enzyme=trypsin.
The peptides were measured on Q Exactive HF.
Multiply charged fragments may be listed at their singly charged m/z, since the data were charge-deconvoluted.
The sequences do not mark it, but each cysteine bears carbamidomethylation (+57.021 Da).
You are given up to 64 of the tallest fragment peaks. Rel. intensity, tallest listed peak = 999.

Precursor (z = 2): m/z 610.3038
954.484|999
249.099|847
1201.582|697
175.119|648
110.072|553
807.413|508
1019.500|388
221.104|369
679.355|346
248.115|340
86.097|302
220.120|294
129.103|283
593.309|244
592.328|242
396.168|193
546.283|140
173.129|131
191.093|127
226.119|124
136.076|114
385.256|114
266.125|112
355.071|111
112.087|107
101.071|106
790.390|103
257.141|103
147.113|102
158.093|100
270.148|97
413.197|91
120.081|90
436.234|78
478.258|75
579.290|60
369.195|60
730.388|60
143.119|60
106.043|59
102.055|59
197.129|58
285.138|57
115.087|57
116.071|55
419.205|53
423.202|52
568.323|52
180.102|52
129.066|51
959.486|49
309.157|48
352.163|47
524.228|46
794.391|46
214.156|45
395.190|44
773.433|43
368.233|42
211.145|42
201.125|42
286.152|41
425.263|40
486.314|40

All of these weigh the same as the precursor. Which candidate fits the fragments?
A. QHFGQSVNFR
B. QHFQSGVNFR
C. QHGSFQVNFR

Choice B, QHFQSGVNFR.

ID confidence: high, 99%
Assignments:
* 175.119 = y1
* 436.234 = y3
* 592.328 = y5
* 679.355 = y6
* 807.413 = y7
* 954.484 = y8
* 546.283 = y9 2+
* 266.125 = b2
* 413.197 = b3
* 158.093 = y1-NH3
* 419.205 = y3-NH3
* 790.390 = y7-NH3
* 248.115 = b2-H2O
* 249.099 = b2-NH3
* 395.190 = b3-H2O
* 396.168 = b3-NH3
* 524.228 = b4-NH3
* 101.071 = a1
* 257.141 = int. HF-CO
* 285.138 = int. HF
* 110.072 = imm. H
* 112.087 = imm. R-NH3
* 120.081 = imm. F